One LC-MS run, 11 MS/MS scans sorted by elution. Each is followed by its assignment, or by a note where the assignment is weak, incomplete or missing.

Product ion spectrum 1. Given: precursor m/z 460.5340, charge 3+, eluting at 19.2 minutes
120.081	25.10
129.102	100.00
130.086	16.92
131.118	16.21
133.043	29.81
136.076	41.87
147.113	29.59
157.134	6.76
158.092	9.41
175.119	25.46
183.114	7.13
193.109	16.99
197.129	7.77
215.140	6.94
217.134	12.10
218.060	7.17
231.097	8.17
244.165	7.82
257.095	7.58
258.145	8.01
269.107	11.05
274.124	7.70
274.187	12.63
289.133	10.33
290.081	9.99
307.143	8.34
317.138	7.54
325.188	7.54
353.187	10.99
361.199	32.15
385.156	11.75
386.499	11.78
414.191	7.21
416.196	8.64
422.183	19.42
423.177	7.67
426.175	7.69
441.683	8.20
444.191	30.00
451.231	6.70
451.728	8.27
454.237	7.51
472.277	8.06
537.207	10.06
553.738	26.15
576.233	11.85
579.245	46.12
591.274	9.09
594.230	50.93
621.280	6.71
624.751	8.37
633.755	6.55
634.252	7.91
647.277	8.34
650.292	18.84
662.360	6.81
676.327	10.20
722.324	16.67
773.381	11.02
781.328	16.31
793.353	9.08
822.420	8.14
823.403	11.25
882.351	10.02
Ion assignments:
133.043 → immonium C(cam)
158.092 → y1-NH3
175.119 → y1
269.107 → y4²⁺
274.124 → b2
385.156 → b3
422.183 → y3
441.683 → y7²⁺
537.207 → y4
553.738 → y9²⁺
594.230 → y5
624.751 → y10-H2O²⁺
633.755 → y10²⁺
634.252 → y10²⁺ M+1
722.324 → y6
882.351 → y7
Candidate sequences:
1. LC(+57.02)E(-18.01)LC(+57.02)KGDC(+57.02)SR, highly likely, 90%
Elemental formula: C53H90N18O19S3
Share of listed intensity explained: 27%
Cleavages seen: 9 of 10

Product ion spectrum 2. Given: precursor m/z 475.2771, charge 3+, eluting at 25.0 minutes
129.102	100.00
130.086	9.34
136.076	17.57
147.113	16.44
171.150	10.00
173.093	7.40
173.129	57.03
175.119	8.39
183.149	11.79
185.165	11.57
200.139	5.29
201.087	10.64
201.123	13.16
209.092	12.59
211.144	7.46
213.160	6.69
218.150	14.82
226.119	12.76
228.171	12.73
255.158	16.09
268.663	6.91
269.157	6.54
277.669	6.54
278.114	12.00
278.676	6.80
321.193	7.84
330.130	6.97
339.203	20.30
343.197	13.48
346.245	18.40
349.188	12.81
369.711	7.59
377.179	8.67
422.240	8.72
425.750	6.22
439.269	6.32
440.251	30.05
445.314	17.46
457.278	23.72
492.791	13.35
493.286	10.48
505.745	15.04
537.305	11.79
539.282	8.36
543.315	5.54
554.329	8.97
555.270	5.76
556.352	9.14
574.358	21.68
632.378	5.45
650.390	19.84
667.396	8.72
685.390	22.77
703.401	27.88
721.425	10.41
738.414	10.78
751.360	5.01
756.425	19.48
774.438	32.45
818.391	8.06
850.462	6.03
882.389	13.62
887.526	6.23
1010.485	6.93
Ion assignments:
129.102 → y1-H2O
130.086 → y1-NH3
147.113 → y1
173.093 → internal AE-CO
183.149 → internal PL-CO
200.139 → y2-H2O
201.087 → internal AE
201.123 → y2-NH3
209.092 → b2-NH3
211.144 → internal PL
218.150 → y2
226.119 → b2
228.171 → internal VK
269.157 → b5²⁺
278.676 → y5-H2O²⁺
321.193 → b3-H2O
330.130 → internal AEE
339.203 → b3
343.197 → y6-H2O²⁺
346.245 → y3
422.240 → b4-H2O
440.251 → b4
445.314 → y4
492.791 → y9²⁺
537.305 → b5
543.315 → y10²⁺
556.352 → y5-H2O
574.358 → y5
632.378 → b6-H2O
650.390 → b6
685.390 → y6-H2O
703.401 → y6
721.425 → b7
756.425 → y7-H2O
774.438 → y7
850.462 → b8
887.526 → y8
Candidate sequences:
1. N(-17.03)KITPLAEEVKAK, more likely than not, 75%

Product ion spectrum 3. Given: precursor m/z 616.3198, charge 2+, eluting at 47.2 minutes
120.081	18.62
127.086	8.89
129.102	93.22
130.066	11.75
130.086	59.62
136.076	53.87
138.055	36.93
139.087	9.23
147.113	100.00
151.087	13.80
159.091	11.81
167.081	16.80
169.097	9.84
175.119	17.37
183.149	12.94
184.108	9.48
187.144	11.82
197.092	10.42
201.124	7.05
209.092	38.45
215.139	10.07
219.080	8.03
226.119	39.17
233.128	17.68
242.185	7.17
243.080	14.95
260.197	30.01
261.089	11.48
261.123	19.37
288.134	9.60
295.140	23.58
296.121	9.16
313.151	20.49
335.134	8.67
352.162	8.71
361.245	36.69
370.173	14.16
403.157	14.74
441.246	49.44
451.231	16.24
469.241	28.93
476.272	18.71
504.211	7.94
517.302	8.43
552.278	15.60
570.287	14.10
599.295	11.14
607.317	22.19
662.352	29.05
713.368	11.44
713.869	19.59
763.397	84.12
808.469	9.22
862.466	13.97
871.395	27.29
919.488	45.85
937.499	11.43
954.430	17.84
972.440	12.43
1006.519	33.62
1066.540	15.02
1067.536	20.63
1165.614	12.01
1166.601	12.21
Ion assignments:
129.102 → y1-H2O
130.086 → y1-NH3
147.113 → y1
159.091 → immonium W
187.144 → internal TL-CO
201.124 → internal VT
209.092 → b2-NH3
215.139 → internal TL
226.119 → b2
242.185 → y2-H2O
260.197 → y2
288.134 → internal TW
295.140 → b3-H2O
296.121 → b3-NH3
313.151 → b3
352.162 → b4-H2O
361.245 → y3
370.173 → b4
441.246 → a5
451.231 → b5-H2O
469.241 → b5
476.272 → y4
504.211 → internal TWDT
552.278 → y10²⁺
570.287 → b6
607.317 → p-H2O²⁺
662.352 → y5
763.397 → y6
862.466 → y7
871.395 → b8
919.488 → y8
954.430 → b9-H2O
972.440 → b9
1006.519 → y9
Candidate sequences:
1. KN(-17.03)SGVTWDTLK, more likely than not, 75%

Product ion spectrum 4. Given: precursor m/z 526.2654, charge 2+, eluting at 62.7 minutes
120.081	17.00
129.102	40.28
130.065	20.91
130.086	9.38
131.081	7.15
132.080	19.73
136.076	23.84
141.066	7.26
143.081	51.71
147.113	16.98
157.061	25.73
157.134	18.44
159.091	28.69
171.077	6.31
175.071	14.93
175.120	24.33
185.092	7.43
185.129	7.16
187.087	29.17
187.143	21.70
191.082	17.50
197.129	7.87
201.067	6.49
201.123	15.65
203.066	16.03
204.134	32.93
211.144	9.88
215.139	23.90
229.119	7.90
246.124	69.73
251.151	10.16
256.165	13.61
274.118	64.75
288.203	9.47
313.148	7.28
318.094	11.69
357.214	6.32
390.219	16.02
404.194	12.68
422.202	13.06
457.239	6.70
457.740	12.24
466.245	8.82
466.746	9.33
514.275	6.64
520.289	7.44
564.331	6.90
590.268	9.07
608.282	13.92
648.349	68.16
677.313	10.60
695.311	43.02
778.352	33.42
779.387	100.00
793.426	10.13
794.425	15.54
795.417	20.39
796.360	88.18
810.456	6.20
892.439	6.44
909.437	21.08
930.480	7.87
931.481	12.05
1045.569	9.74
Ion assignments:
129.102 → y1-H2O
130.086 → y1-NH3
143.081 → b2
147.113 → y1
159.091 → immonium W
204.134 → y2
256.165 → b3
357.214 → b4
404.194 → y3-H2O
422.202 → y3
590.268 → y4-H2O
608.282 → y4
695.311 → y5
778.352 → y6-H2O
796.360 → y6
909.437 → y7
Candidate sequences:
1. AAITSWW(+31.99)GK, more likely than not, 80%
2. AAITSW(+31.99)WGK, less likely, 10%
Protein: Ba1 globin, like (hbba1, A0A8C4DPK7)
Position in protein: 10-18

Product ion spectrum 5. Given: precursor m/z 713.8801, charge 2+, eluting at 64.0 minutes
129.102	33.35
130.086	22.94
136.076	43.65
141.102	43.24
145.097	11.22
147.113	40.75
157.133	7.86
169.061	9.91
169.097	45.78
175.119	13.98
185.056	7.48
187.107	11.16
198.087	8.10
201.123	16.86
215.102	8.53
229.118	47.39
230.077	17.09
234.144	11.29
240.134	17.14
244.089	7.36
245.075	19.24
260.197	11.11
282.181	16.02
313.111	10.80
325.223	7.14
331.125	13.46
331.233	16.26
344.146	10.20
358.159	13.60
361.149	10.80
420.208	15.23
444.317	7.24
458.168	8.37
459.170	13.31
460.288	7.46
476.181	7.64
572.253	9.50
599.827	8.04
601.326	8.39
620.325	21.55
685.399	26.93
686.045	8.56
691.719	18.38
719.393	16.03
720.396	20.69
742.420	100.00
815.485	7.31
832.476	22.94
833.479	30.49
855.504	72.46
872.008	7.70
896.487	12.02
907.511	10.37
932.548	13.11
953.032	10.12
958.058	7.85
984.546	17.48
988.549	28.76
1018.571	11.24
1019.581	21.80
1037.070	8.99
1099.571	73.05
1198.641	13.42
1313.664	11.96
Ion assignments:
175.119 → y1
201.123 → a2
229.118 → b2
344.146 → internal VN(+0.98)E
358.159 → internal N(+0.98)EI
459.170 → internal DVN(+0.98)E
460.288 → y4
572.253 → b5
599.827 → y11²⁺
685.399 → y6
742.420 → y7
855.504 → y8
984.546 → y9
1099.571 → y10
1198.641 → y11
1313.664 → y12
Candidate sequences:
1. IDVN(+0.98)EIGPQALTR, almost certain, 99%
Elemental formula: C61H103N17O22
Share of listed intensity explained: 37%
Cleavages seen: 9 of 12

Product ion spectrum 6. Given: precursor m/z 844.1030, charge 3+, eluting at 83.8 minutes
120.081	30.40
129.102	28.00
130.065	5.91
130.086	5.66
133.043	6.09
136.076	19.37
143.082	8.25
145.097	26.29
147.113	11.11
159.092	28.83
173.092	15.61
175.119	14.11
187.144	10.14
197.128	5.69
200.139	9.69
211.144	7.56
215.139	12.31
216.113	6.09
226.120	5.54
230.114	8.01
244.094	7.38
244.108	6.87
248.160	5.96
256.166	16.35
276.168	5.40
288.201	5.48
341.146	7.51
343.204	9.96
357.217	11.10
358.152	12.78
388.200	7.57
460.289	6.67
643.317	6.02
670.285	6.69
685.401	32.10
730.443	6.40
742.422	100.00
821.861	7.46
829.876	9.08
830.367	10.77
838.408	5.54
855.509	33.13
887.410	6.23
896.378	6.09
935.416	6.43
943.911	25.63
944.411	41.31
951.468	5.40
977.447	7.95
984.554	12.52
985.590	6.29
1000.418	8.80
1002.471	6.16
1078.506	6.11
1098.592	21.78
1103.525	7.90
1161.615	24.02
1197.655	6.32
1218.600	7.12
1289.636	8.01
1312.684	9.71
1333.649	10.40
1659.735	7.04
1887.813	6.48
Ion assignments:
143.082 → b2
159.092 → immonium W
175.119 → y1
187.144 → internal IT-CO
197.128 → internal IT-H2O
215.139 → internal IT
226.120 → internal PQ
244.094 → internal NE
256.166 → b3
276.168 → y2
343.204 → y6²⁺
357.217 → b4
460.289 → y4
685.401 → y6
742.422 → y7
838.408 → b14²⁺
855.509 → y8
977.447 → b8
984.554 → y9
1098.592 → y10
1197.655 → y11
1312.684 → y12
1333.649 → b11
Candidate sequences:
1. AAITSW(+31.99)WEKIDVNEIGPQALTR, about even, 45%
2. AAITSWW(+31.99)EKIDVNEIGPQALTR, about even, 45%

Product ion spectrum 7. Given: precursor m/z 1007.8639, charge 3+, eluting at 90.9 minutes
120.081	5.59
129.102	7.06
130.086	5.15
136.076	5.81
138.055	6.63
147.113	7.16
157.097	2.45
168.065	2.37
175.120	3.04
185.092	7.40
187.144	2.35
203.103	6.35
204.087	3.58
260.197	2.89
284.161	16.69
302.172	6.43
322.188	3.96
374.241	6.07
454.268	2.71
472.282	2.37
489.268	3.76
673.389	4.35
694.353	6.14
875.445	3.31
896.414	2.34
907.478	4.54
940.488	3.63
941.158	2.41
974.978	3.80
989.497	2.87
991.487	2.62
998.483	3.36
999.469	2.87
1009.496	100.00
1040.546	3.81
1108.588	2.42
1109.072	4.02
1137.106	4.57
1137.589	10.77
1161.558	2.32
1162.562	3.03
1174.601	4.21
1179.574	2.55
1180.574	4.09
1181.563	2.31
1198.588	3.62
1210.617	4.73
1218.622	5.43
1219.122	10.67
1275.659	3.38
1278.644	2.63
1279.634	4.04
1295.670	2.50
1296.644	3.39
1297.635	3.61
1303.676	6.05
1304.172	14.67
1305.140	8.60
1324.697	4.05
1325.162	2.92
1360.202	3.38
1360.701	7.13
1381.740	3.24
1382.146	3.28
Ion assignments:
129.102 → y1-H2O
130.086 → y1-NH3
136.076 → immonium Y
147.113 → y1
185.092 → b2-H2O
203.103 → b2
260.197 → y2
284.161 → b3-H2O
302.172 → b3
374.241 → y3
454.268 → b5-H2O
472.282 → b5
489.268 → y4
673.389 → y6
875.445 → y8
907.478 → y24³⁺
1040.546 → y18²⁺
1108.588 → b20-H2O²⁺
1109.072 → y19²⁺
1137.589 → y20²⁺
1210.617 → b22²⁺
1219.122 → y21²⁺
1275.659 → y22²⁺
1295.670 → y23-NH3²⁺
1304.172 → y23²⁺
1360.701 → y24²⁺
Candidate sequences:
1. TTVLGLYGHYIRPQVGN(+0.98)YLSDAIDNIK, about even, 45%
2. TTVLGLYGHYIRPQ(+0.98)VGNYLSDAIDNIK, about even, 40%
Protein: Apolipoprotein A-II (apoa2, A0A8C4DAE6)
Position in protein: 107-133

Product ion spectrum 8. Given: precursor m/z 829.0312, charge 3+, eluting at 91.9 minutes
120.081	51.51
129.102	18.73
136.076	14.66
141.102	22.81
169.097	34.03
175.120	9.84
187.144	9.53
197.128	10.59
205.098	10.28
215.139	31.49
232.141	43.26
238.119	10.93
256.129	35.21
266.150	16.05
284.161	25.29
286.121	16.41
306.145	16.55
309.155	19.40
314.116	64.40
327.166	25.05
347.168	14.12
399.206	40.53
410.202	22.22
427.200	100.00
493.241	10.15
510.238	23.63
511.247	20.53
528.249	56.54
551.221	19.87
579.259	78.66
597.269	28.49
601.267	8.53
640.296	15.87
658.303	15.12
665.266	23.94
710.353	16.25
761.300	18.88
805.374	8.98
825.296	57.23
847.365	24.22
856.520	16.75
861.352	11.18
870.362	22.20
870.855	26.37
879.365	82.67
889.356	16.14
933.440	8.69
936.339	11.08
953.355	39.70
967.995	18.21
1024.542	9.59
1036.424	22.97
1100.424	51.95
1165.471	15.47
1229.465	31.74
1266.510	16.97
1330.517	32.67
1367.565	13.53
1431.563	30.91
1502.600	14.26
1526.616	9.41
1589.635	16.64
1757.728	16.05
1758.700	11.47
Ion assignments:
120.081 → immonium F
141.102 → internal PA-CO
169.097 → internal PA
175.120 → y1
187.144 → internal IT-CO
197.128 → internal IT-H2O
215.139 → internal IT
232.141 → y2
238.119 → internal PAS-H2O
256.129 → internal PAS
286.121 → a3
314.116 → b3
327.166 → internal PASA
347.168 → y3
399.206 → a4
427.200 → b4
510.238 → b5-H2O
528.249 → b5
551.221 → y5
597.269 → b6-H2O
601.267 → y6-CH4SO
665.266 → y6
710.353 → b7-H2O
761.300 → y7-CH4SO
825.296 → y7
847.365 → y16-CH4SO²⁺
870.362 → y16-H2O²⁺
870.855 → y16-NH3²⁺
879.365 → y16²⁺
889.356 → y8-CH4SO
936.339 → y8-NH3
953.355 → y8
1036.424 → y9-CH4SO
1100.424 → y9
1165.471 → y10-CH4SO
1229.465 → y10
1266.510 → y11-CH4SO
1330.517 → y11
1367.565 → y12-CH4SO
1431.563 → y12
1502.600 → y13
1589.635 → y14
1757.728 → y16
Candidate sequences:
1. C(+39.99)AVITSIPASATTEFQC(+57.02)NGM(+15.99)DGR, more likely than not, 70%

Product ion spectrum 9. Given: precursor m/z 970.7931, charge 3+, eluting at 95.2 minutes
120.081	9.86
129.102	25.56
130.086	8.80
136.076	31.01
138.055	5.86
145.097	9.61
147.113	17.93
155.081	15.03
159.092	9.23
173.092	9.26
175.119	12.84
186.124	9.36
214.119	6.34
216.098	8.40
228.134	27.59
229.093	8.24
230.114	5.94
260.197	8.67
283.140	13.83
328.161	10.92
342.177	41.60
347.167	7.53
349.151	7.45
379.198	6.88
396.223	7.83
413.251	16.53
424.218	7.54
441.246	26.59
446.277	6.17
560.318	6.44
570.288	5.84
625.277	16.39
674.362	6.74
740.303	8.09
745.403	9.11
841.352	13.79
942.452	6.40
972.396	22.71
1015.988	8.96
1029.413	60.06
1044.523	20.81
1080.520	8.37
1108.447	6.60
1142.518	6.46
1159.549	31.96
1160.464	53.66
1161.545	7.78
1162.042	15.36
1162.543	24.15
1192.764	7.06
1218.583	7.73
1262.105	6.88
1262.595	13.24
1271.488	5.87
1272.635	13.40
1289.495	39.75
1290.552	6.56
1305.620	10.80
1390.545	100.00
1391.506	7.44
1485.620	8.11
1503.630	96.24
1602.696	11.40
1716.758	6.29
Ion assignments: no ion series assigned
Candidate sequences: not identified

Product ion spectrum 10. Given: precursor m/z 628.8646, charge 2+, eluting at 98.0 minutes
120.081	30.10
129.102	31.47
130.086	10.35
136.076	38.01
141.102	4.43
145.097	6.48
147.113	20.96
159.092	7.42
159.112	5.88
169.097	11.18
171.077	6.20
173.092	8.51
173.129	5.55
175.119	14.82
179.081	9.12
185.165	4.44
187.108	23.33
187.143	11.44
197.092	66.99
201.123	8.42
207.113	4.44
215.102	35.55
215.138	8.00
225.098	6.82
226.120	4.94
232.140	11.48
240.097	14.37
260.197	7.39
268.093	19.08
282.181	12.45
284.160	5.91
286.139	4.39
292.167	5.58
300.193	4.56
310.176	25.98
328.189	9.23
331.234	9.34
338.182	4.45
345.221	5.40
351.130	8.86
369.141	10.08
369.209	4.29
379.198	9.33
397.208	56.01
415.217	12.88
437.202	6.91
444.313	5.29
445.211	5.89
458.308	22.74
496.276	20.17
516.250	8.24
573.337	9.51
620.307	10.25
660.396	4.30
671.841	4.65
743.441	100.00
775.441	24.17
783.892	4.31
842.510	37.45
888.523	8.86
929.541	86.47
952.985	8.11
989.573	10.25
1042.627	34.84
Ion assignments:
173.129 → internal LS-CO
175.119 → y1
187.108 → a2
187.143 → internal TL-CO
197.092 → b2-H2O
201.123 → internal LS
215.102 → b2
215.138 → internal TL
232.140 → y2
286.139 → internal LGD
300.193 → a3
310.176 → b3-H2O
328.189 → b3
345.221 → y3
397.208 → b4-H2O
415.217 → b4
458.308 → y4
496.276 → b5-H2O
573.337 → y5
743.441 → y7
842.510 → y8
929.541 → y9
1042.627 → y10
Candidate sequences:
1. (+42.01)-ATLSVLGDILGR, highly likely, 90%
Elemental formula: C55H97N15O18
Share of listed intensity explained: 59%
Cleavages seen: 9 of 11

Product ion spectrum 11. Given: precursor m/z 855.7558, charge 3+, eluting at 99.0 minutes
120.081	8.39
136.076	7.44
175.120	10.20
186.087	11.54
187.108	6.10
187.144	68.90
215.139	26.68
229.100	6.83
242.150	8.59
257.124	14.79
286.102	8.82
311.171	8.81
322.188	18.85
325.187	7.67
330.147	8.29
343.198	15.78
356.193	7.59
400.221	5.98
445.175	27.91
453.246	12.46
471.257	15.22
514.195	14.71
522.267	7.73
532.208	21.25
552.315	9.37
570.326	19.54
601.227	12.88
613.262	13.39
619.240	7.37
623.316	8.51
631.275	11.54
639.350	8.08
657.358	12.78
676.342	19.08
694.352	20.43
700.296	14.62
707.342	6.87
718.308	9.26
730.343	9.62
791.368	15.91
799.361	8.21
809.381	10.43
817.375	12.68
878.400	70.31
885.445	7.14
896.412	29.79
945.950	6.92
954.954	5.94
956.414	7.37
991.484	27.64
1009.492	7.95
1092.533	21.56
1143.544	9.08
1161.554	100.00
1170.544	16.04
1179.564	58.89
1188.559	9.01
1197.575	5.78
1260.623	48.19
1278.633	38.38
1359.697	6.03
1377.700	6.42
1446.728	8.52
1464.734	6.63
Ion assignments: no ion series assigned
Candidate sequences: no peptide assigned

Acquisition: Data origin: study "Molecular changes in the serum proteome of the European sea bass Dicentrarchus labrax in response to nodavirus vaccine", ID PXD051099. The sample under study is from Dicentrarchus labrax. Conditions of this sample: material: blood serum. The protein sample was treated with trypsin for digestion. Tandem mass spectra were obtained on Orbitrap Exploris 480.